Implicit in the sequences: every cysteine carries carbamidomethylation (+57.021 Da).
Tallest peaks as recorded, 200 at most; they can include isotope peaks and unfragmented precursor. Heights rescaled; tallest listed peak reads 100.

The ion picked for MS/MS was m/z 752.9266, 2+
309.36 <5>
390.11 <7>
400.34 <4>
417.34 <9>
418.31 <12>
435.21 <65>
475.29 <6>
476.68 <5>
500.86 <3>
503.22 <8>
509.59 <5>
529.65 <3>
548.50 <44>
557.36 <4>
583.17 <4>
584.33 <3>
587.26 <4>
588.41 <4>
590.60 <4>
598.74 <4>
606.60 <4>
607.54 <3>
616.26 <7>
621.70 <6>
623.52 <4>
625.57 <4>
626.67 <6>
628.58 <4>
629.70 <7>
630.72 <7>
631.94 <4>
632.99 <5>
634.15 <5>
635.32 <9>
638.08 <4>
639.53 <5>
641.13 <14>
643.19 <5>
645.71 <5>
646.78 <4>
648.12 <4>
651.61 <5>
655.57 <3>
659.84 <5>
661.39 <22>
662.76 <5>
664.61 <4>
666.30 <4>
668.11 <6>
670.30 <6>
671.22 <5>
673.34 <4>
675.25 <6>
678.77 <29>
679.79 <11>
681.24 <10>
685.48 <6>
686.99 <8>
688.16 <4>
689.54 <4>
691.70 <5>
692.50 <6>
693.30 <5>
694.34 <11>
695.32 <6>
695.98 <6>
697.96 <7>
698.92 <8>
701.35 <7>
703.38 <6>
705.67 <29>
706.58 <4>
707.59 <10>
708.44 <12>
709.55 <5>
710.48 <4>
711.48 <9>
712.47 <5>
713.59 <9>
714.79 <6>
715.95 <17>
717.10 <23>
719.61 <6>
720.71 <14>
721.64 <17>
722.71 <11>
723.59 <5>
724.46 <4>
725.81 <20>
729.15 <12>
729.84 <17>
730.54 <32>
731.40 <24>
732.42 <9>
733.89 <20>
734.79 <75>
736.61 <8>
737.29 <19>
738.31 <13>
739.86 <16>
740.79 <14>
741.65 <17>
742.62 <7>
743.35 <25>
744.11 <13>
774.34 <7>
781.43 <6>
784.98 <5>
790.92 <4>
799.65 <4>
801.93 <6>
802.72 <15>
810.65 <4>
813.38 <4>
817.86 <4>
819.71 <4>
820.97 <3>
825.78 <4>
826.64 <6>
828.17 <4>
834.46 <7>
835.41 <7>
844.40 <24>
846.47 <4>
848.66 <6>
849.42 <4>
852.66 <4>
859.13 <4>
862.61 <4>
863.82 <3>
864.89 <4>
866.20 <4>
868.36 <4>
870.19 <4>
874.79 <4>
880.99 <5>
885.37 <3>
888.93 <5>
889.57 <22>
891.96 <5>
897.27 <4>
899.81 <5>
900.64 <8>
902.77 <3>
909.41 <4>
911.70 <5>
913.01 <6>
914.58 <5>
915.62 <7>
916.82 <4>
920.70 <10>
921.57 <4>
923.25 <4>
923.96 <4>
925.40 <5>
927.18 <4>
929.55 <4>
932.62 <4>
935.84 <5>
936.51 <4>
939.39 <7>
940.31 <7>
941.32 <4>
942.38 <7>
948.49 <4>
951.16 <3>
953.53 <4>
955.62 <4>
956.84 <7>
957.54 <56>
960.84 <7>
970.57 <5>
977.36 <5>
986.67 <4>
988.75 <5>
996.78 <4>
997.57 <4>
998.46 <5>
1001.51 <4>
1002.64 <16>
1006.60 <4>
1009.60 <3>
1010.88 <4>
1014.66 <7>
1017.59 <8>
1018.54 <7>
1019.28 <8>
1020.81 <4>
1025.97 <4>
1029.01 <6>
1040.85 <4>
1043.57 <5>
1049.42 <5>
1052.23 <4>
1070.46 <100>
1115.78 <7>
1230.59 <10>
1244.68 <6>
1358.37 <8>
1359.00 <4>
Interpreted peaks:
b3: 390.11
y3-18: 417.34
y3: 435.21
b4: 503.22
y4: 548.50
y5: 661.39
b7: 844.40
y7: 889.57
b8: 957.54
y8: 1002.64
b9: 1070.46
b10: 1230.59
y10: 1244.68
Best match: LFEILDLLLCQK
ID confidence: confident, 99%
Calculated mass: 1503.8371 Da
Share of listed intensity explained: 22%
Bonds covered: 8 of 11
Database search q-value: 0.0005
From protein: Protein MSN5 (MSN5, P52918)
Location: 946-957
Neutral mass: 1503.839 Da

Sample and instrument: Taxon: Saccharomyces cerevisiae. The sample: run type: fraction series; material: mother cells; time: one synchronized cell cycle from virgin G1 cells; fraction: 4. Proteolytic enzyme: trypsin. The peptides were measured on LTQ Orbitrap. MS2 resolution: low (0.5 m/z tolerance).